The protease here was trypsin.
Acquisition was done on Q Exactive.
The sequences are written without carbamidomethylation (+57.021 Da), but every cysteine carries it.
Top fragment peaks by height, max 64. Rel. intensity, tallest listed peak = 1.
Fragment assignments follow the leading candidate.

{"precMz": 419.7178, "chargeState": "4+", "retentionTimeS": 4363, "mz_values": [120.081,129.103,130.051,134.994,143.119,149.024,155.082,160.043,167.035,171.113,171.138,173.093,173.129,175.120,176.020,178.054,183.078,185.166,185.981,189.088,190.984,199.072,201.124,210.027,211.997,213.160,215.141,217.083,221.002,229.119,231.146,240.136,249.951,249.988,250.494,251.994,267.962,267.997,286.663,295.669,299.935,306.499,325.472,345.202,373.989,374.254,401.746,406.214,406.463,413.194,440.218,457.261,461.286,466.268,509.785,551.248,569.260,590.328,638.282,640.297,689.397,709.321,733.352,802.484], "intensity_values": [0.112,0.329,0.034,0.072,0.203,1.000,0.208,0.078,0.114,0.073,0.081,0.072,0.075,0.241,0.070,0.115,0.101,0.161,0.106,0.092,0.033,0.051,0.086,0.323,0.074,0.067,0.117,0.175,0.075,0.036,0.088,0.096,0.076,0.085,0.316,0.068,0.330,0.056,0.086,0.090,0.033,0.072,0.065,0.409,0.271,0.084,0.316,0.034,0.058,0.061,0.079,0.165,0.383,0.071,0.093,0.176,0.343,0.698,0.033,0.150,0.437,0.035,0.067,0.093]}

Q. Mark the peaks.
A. 175.12 is y1 +R, 374.25 is y3 +AK, 461.29 is y4 +S, 231.15 is y4^2, 590.33 is y5 +E, 295.67 is y5^2, 689.40 is y6 +V, 345.20 is y6^2, 802.48 is y7 +I, 401.75 is y7^2, 466.27 is y8^2 +E, 509.79 is y9^2 +S, 286.66 is y5-H2O^2, 457.26 is y8-H2O^2, 183.08 is b2-H2O, 440.22 is b4-H2O, 569.26 is b5-H2O, 640.30 is b6-H2O, 173.09 is a2, 185.17 is internal IV-CO, 189.09 is internal SE-CO, 199.07 is internal SE-H2O, 201.12 is internal VE-CO, 213.16 is internal IV, 217.08 is internal SE, 229.12 is internal VE

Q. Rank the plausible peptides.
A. EAEKEASEIVESAKR
Chance of being right: 0.99
Competing matches: none in contention

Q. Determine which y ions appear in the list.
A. y1, y3, y4, y5, y6, y7, y8 and y9.

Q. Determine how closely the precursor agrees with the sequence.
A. Error in ppm: -0.2 (calculated m/z 419.7179).

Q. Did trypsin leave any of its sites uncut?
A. Count: 2. Location: after K4 and K14.

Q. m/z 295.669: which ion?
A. Peak m/z 295.669 -> y5^2: the last 5 residues (ESAKR), charge 2+.